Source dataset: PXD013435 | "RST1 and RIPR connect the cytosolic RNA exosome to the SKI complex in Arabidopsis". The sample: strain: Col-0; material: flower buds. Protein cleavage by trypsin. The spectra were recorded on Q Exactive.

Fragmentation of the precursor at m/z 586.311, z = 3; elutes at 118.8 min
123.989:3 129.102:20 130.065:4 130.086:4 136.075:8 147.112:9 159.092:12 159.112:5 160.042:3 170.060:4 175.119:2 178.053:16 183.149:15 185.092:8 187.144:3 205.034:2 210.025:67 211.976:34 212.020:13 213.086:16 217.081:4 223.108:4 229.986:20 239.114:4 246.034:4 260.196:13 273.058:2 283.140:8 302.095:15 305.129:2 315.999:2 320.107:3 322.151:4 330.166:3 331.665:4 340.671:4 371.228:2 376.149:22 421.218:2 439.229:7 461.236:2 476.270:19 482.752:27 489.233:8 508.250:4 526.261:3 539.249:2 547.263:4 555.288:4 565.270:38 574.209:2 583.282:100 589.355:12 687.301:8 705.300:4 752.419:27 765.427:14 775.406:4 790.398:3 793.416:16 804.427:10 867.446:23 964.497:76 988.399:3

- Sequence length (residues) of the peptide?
  Its length is 16 residues.

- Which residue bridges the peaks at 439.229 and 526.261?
  The gap amounts to 87.032; the matching residue is serine (S) at residue mass 87.032.

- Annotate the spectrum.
  147.11: y1 +K | 260.20: y2 +L | 476.27: y4 +SE | 589.36: y5 +I | 752.42: y6 +Y | 867.45: y7 +D | 964.50: y8 +P | 482.75: y8++ | 239.11: b2 +HT | 439.23: b4 +SL | 526.26: b5 +S | 583.28: b6 +G | 340.67: b7++ +P | 793.42: b8 +I | 129.10: y1-H2O | 130.09: y1-NH3 | 371.23: y3-H2O | 421.22: b4-H2O | 508.25: b5-H2O | 565.27: b6-H2O | 283.14: b6-H2O++ | 331.67: b7-H2O++ | 775.41: b8-H2O | 555.29: a6 | 765.43: a8 | 185.09: internal PD-CO | 213.09: internal PD | 217.08: internal SE | 330.17: internal ISE | 376.15: internal PDY | 489.23: internal IPDY | 136.08: imm Y

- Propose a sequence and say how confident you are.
  HTSLSGPIPDYISELK
Posterior probability: 99%

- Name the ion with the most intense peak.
  At m/z 583.282: b6, corresponding to the first 6 residues (HTSLSG), charge 1+.

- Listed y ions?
  y1, y2, y4, y5, y6, y7 and y8.